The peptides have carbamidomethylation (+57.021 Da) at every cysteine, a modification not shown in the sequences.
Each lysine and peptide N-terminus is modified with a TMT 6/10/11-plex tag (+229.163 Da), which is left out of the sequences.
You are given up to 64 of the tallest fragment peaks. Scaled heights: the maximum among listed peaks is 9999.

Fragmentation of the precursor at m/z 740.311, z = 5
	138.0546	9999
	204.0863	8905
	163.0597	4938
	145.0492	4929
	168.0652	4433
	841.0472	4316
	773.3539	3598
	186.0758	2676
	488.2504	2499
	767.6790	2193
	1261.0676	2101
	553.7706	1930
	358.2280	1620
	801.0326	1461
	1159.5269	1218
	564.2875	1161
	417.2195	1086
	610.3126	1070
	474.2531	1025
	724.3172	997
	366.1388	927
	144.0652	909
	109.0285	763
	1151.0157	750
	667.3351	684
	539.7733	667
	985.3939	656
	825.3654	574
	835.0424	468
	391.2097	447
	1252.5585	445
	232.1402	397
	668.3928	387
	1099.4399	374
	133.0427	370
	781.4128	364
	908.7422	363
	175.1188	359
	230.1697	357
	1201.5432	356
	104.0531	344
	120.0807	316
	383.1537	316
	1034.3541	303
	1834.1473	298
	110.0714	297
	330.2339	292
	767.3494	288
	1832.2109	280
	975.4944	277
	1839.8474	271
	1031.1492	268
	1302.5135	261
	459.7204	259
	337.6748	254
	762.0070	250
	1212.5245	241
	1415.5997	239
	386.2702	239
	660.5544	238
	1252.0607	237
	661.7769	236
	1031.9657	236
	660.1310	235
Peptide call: RHEEGHMLN(HexNAc2Hex6)CTCFGQGR with an M+1 precursor (prob. 0.90)
Elemental formula: C143[13C]4H235N34[15N]O69S3
Cleavages seen: 12 of 16
Precursor neutral mass: 3696.519 Da (M+1 peak)
Order taken from the database: H2-E4, G5-H6, G14-Q15
Fragment matches: HexNAc fragment oxonium = 138.05; HexNAc oxonium = 204.09; HexNAc-2H2O oxonium = 168.07; Y1^3 = 841.05; Y0^3 = 773.35; HexNAc-H2O oxonium = 186.08; b6^2 = 488.25; Y1^2 = 1261.07; b7^2 = 553.77; Y0^2 = 1159.53; y5 = 564.29; y4 = 417.22; b8^2 = 610.31; y6 = 724.32; HexHexNAc oxonium = 366.14; HexNAc fragment oxonium = 144.07; b9^2 = 667.34; y8 = 985.39; y7 = 825.37; b4^2 = 391.21; y2 = 232.14; y9 = 1099.44; immonium C(cam) = 133.04; b4 = 781.41; Y2^3 = 908.74; y1 = 175.12; intact tag = 230.17; immonium M = 104.05; immonium F = 120.08; immonium H = 110.07; b6 = 975.49; y10 = 1212.52; b1 = 386.27

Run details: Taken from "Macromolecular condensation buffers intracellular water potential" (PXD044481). The sample derives from Mus musculus. Conditions of this sample: material: primary lung fibroblasts; tmt channels: control, hypoosmotic, hyperosmotic, low temperature, high temperature (duplicates) mixed in one run. The digest was prepared with trypsin. Recorded with HCD fragmentation (instrument: Q Exactive).